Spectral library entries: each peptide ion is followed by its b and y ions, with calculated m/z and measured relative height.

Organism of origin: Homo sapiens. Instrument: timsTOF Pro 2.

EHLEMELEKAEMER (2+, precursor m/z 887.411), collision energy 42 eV
267.1088 474 b2
380.1928 948 b3
435.2020 390 y3
509.2354 965 b4
564.2446 457 y4
635.2817 593 y5
640.2759 728 b5
763.3767 711 y6
769.3185 220 b6
882.4026 610 b7
892.4193 694 y7
1005.5034 169 y8
1134.5459 999 y9
1265.5864 254 y10
1394.6290 169 y11
1507.7131 660 y12

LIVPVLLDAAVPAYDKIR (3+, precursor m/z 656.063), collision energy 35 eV
227.1754 192 b2
326.2438 208 b3
416.2980 424 y3
423.2966 799 b4
431.7427 591 y7++
666.3695 719 y12++
694.3882 168 y5
765.4254 384 y6
820.9722 88 y15++
862.4781 440 y7
863.5601 248 b8
961.5466 384 y8
1032.5836 88 y9
1103.6207 136 y10
1218.6477 999 y11
1331.7318 240 y12
1444.8158 80 y13

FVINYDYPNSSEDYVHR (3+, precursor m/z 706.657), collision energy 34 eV
247.1441 306 b2
312.1779 336 y2
360.2282 261 b3
409.6932 895 y6++
411.2463 358 y3
474.2711 552 b4
553.7467 320 y9++
574.3096 82 y4
602.2731 999 y10++
637.3344 343 b5
683.8047 470 y11++
689.3365 82 y5
741.3182 388 y12++
752.3614 89 b6
818.3792 104 y6
822.8499 75 y13++
879.8713 298 y14++
905.4112 112 y7
915.4247 455 b7
936.4134 320 y15++
985.9476 708 y16++
992.4432 261 y8
1106.4861 336 y9
1203.5389 350 y10
1366.6022 75 y11
1481.6292 209 y12
1644.6925 75 y13

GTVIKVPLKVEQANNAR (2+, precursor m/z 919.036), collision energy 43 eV
258.1448 223 b3
371.2289 669 b4
474.2419 599 y4
499.3239 169 b5
598.3923 999 b6
673.3376 85 y6
802.3802 261 y7
808.5291 300 b8
901.4486 77 y8
936.6241 200 b9
1029.5436 338 y9
1142.6277 292 y10
1164.7351 177 b11
1239.6804 546 y11
1338.7488 169 y12
1363.8308 346 b13

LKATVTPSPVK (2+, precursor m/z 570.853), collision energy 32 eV
242.1863 152 b2
343.2340 506 y3
414.2711 63 b4
430.2660 367 y4
513.3395 329 b5
527.3188 670 y5
614.3872 164 b6
628.3665 613 y6
711.4399 177 b7
727.4349 424 y7
798.4720 82 b8
828.4825 651 y8
899.5197 999 y9
994.5931 139 b10
1027.6146 139 y10

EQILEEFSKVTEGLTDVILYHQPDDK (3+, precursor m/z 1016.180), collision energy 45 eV
258.1085 372 b2
262.1397 314 y2
371.1925 337 b3
451.7038 604 y7++
474.2195 418 y4
484.2766 151 b4
602.2780 453 y5
614.3220 697 y10++
739.3369 116 y6
742.3618 116 b6
802.4143 627 b14++
902.4003 697 y7
910.4517 151 b16++
959.9858 999 b17++
1015.4843 302 y8
1016.5279 314 b18++
1153.0891 128 y20++
1282.1317 128 y22++
1342.6638 395 y11
1393.2002 314 b24++
1443.7114 128 y12
1459.2451 593 y25++
1556.7955 128 y13

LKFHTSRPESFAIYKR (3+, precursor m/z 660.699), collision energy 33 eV
242.1863 184 b2
389.2547 400 b3
526.3137 80 b4
548.7985 352 b9++
579.3613 328 y4
677.3673 344 y11++
727.8912 999 y12++
796.4206 551 y13++
869.9548 735 y14++
934.0023 344 y15++
1013.5414 424 y8
1110.5942 200 y9

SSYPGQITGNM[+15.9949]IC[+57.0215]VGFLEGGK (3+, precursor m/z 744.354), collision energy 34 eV
261.1557 885 y3
390.1983 642 y4
483.7393 999 y9++
492.2089 157 b5
503.2824 500 y5
613.7990 814 y11++
620.2675 171 b6
650.3508 585 y6
670.8205 143 y12++
699.3312 342 y13++
707.3723 685 y7
733.3515 371 b7
749.8550 357 y14++
806.3971 371 y15++
806.4407 814 y8
834.3992 414 b8
947.4635 814 y18++
966.4713 542 y9
1005.4636 157 b10
1079.5554 485 y10
1152.4990 157 b11
1265.5830 328 b12
1397.6552 528 y13
1498.7029 143 y14

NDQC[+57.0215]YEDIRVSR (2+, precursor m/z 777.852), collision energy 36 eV
262.1510 523 y2
358.1357 999 b3
518.1664 166 b4
630.4045 297 y5
925.2993 297 b7
1194.4844 131 b9
1293.5529 262 b10

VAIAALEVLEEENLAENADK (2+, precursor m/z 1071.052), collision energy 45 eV
262.1397 578 y2
333.1768 239 y3
355.2340 553 b4
426.2711 900 b5
447.2198 339 y4
539.3552 479 b6
576.2624 388 y5
647.2995 801 y6
668.3978 999 b7
760.3835 206 y7
767.4662 660 b8
874.4265 322 y8
880.5502 248 b9
1003.4691 339 y9
1009.5928 83 b10
1132.5117 83 y10
1138.6354 206 b11
1261.5543 248 y11
1267.6780 239 b12
1374.6383 611 y12
1381.7209 116 b13
1473.7068 198 y13
1494.8051 124 b14
1565.8422 281 b15
1602.7494 636 y14
1694.8848 314 b16